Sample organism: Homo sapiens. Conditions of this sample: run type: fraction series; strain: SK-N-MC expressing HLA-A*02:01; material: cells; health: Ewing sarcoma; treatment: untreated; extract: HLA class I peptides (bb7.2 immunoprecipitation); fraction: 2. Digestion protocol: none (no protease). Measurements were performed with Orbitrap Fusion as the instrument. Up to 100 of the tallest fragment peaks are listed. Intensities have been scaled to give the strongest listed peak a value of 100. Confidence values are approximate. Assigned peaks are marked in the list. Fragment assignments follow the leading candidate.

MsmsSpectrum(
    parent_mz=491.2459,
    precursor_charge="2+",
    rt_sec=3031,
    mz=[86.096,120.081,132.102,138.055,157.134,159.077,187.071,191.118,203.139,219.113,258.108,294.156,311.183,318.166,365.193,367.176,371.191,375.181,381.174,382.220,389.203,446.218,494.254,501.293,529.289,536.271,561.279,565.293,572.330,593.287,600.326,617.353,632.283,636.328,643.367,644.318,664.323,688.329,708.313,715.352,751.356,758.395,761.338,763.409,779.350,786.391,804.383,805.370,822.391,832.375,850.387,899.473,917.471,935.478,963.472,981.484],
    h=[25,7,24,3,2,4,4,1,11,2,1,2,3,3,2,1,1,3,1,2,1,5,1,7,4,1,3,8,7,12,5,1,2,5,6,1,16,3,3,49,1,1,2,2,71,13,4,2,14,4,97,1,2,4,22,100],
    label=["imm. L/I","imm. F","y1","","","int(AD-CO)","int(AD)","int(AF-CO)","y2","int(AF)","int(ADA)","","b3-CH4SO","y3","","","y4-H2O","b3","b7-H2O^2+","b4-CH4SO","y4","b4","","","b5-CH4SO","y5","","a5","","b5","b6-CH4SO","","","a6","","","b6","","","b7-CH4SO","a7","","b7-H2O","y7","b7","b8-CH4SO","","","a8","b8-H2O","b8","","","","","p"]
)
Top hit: AM(ox)RAFADAL (confidence 99%)
Mods: oxidation on M2
Formula: C42H68N12O13S
Matched intensity: 86%
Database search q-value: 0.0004
Taxon: Homo sapiens
Precursor neutral mass: 980.477 Da